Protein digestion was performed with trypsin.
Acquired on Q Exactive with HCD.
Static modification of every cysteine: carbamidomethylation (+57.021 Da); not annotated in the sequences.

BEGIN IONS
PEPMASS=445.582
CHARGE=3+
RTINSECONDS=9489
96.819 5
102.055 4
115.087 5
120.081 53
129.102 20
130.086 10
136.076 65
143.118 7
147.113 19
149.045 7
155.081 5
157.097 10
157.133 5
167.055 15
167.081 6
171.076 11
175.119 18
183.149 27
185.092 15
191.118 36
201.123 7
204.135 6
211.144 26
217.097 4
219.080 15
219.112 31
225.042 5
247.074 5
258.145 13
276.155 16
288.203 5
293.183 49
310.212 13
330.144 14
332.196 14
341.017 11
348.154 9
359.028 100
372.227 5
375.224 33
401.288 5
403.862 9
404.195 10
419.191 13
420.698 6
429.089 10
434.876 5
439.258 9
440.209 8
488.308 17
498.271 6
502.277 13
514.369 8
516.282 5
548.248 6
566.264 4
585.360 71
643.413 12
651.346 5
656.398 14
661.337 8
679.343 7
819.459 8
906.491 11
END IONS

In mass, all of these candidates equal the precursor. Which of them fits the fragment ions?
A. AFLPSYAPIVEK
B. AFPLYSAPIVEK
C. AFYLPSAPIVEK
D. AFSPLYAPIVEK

It's A: AFLPSYAPIVEK. For the b and y ions, the match counts are 14 for A, 10 for B, 9 for C and 11 for D.

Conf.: 99%
Labelled peaks: 102.055 [E immonium]; 120.081 [F immonium]; 129.102 [y1-H2O]; 130.086 [y1-NH3]; 136.076 [Y immonium]; 147.113 [y1]; 157.097 [internal PS-CO]; 167.081 [internal PS-H2O]; 183.149 [internal LP-CO]; 185.092 [internal PS]; 191.118 [a2]; 211.144 [internal LP]; 219.112 [b2]; 258.145 [y2-H2O]; 276.155 [y2]; 293.183 [y5²⁺]; 310.212 [internal PIV]; 330.144 [internal PSY-H2O]; 332.196 [b3]; 348.154 [internal PSY]; 375.224 [y3]; 419.191 [internal PSYA]; 488.308 [y4]; 498.271 [b5-H2O]; 502.277 [y9²⁺]; 516.282 [b5]; 585.360 [y5]; 651.346 [a6]; 656.398 [y6]; 661.337 [b6-H2O]; 679.343 [b6]; 819.459 [y7]; 906.491 [y8]